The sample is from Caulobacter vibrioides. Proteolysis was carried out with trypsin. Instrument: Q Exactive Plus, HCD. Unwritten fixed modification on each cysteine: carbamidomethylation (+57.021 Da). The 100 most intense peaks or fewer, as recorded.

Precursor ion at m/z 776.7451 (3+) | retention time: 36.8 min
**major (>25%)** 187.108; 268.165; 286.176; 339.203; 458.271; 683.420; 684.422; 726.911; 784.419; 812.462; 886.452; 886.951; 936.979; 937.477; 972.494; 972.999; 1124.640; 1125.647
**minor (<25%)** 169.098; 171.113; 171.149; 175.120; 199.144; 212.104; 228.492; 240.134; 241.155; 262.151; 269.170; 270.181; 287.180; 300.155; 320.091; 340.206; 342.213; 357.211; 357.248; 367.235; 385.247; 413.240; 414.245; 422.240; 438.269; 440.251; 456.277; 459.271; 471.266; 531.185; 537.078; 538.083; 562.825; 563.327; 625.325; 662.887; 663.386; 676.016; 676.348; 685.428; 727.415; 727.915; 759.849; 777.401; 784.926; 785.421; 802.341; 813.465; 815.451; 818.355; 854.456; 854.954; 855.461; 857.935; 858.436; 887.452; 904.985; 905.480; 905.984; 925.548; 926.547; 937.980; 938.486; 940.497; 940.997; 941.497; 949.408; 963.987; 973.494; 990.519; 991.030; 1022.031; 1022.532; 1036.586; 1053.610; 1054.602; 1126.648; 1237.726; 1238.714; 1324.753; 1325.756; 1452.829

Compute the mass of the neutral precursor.
Using (m/z − 1.00728) × 3, the mass is 2327.213 Da.

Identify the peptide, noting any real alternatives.
#1 VSVVATGM(ox)DGASIAQIEPKPVSR | very high

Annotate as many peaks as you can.
- 169.098: b2-18
- 171.113: int(VA)
- 171.149: int(VV-28)
- 175.120: y1
- 187.108: b2
- 199.144: int(VV)
- 262.151: y2
- 268.165: b3-18
- 269.170: b3-18 13C
- 270.181: int(VVA)
- 286.176: b3
- 287.180: b3 13C
- 320.091: int(GM(ox)D)
- 342.213: y6^2+
- 357.211: int(SVVA)
- 357.248: a4
- 367.235: b4-18
- 385.247: b4
- 438.269: b5-18
- 456.277: b5
- 458.271: y4
- 459.271: y4 13C
- 562.825: y10^2+
- 563.327: y10^2+ 13C
- 662.887: y12^2+
- 663.386: y12^2+ 13C
- 683.420: y6
- 684.422: y6 13C
- 685.428: y6 13C2
- 726.911: y14^2+
- 727.415: y14^2+ 13C
- 727.915: y14^2+ 13C2
- 784.419: y15^2+
- 784.926: y15^2+ 13C
- 785.421: y15^2+ 13C2
- 812.462: y7
- 813.465: y7 13C
- 854.456: y17-64^2+
- 854.954: y17-64^2+ 13C
- 855.461: y17-64^2+ 13C2
- 857.935: y16^2+
- 858.436: y16^2+ 13C
- 886.452: y17^2+
- 886.951: y17^2+ 13C
- 887.452: y17^2+ 13C2
- 925.548: y8
- 926.547: y8 13C
- 936.979: y18^2+
- 937.477: y18^2+ 13C
- 937.980: y18^2+ 13C2
- 938.486: y18^2+ 13C3
- 940.497: y19-64^2+
- 940.997: y19-64^2+ 13C
- 941.497: y19-64^2+ 13C2
- 963.987: y19-17^2+
- 972.494: y19^2+
- 972.999: y19^2+ 13C
- 973.494: y19^2+ 13C2
- 1022.031: y20^2+
- 1022.532: y20^2+ 13C
- 1036.586: y9-17
- 1053.610: y9
- 1124.640: y10
- 1125.647: y10 13C
- 1126.648: y10 13C2
- 1237.726: y11
- 1324.753: y12
- 1325.756: y12 13C
- 1452.829: y14

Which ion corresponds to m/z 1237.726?
The ion at m/z 1237.726 is y11, corresponding to the last 11 residues (IAQIEPKPVSR), charge 1+.

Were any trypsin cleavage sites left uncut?
No missed cleavages.

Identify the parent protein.
Cell division protein FtsZ (ftsZ, B8H080), residues 312 to 334.